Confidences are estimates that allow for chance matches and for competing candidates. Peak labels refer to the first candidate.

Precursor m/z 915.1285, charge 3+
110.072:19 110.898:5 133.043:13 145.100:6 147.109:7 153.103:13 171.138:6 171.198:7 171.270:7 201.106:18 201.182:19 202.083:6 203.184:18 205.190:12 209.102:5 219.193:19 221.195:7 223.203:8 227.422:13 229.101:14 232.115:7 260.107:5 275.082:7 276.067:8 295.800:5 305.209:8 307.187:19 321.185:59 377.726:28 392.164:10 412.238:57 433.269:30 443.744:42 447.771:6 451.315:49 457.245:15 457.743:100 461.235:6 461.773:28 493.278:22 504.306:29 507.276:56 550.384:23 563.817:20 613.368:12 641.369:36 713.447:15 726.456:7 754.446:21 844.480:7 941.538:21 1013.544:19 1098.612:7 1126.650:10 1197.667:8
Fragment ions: 451.315 is y1 +K[iTRAQ8plex] | 550.384 is y2 +V | 713.447 is y3 +Y | 844.480 is y4 +M | 941.538 is y5 +P | 433.269 is b1 +[iTRAQ8plex]-Q | 504.306 is b2 +A | 641.369 is b3 +H | 321.185 is b3^2 | 754.446 is b4 +L | 377.726 is b4^2 | 457.743 is b5^2 +C[Carbamidomethyl] | 1013.544 is b6 +V | 507.276 is b6^2 | 563.817 is b7^2 +L | 1197.667 is b8 +A | 613.368 is a3 | 726.456 is a4 | 201.106 is internal-PM-28 | 202.083 is internal-SN | 209.102 is internal-AH | 229.101 is internal-PM | 260.107 is internal-C[Carbamidomethyl]V | 275.082 is internal-NC[Carbamidomethyl] | 392.164 is internal-PMY | 110.072 is imm. H | 133.043 is imm. C(cam) | 305.209 is cleaved tag
Peptide: [iTRAQ8plex]-QAHLC[Carbamidomethyl]VLASNC[Carbamidomethyl]DEPMYVK[iTRAQ8plex] (confidence 0.99)
Modifications: an iTRAQ 8-plex tag on the N-terminus, carbamidomethylation on C5, carbamidomethylation on C11 and an iTRAQ 8-plex tag on K18 | Theoretical neutral mass: 2742.3753 Da | Explained intensity: 63% | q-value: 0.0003 | Observed mass: 2742.364 Da | Residues whose order the peaks leave open: S9-E13

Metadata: Derived from Capra hircus. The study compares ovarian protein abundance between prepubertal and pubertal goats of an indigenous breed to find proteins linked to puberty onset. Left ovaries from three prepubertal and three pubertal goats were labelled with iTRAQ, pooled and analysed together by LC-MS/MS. Sample conditions: strain: Anhui white goat; material: ovary; itraq mix: prepubertal and pubertal ovaries. The protein sample was treated with trypsin for digestion. The instrument was Q Exactive HF.